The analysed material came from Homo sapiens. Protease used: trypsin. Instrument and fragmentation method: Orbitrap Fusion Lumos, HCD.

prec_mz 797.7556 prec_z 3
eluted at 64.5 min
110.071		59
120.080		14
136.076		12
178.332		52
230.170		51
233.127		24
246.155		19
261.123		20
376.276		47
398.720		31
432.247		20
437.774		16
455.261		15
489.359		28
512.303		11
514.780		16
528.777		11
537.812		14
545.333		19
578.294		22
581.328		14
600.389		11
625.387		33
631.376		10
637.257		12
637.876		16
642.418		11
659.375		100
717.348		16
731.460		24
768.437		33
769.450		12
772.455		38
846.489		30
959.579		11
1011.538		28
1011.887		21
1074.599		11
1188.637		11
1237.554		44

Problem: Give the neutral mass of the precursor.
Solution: Computed: 2390.245 Da. Method: (m/z − 1.00728) × 3.

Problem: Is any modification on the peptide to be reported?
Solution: Yes, the peptide bears a TMT 6/10/11-plex tag on the N-terminus and a TMT 6/10/11-plex tag on K16.

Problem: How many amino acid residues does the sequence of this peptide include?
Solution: Length: 16 residues.

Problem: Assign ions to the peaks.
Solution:
m/z 376.276: y1 +K(+229.16)
m/z 489.359: y2 +I
m/z 731.460: y4 +NQ
m/z 846.489: y5 +D
m/z 959.579: y6 +L
m/z 1074.599: y7 +D
m/z 1188.637: y8 +N
m/z 432.247: b2 +(+229.16)-MA
m/z 545.333: b3 +L
m/z 659.375: b4 +N
m/z 398.720: b5^2+ +H
m/z 528.777: b7^2+ +PY
m/z 600.389: y3-NH3
m/z 631.376: a4
m/z 233.127: int. PY-CO
m/z 261.123: int. PY
m/z 637.257: int. PYFND
m/z 110.071: H immonium
m/z 120.080: F immonium
m/z 136.076: Y immonium
m/z 230.170: intact tag

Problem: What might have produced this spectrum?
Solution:
  (+229.16)-MALNHPYFNDLDNQIK(+229.16) (prob. 99%)

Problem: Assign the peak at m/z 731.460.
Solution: The ion at m/z 731.460 is y4, corresponding to the last 4 residues (NQIK), charge 1+.

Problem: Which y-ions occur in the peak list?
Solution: y1, y2, y4, y5, y6, y7 and y8.

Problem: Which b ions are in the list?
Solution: b2, b3, b4, b5 and b7.

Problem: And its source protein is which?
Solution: Cyclin-dependent kinase 1 (CDK1, P06493), residues 280 to 295.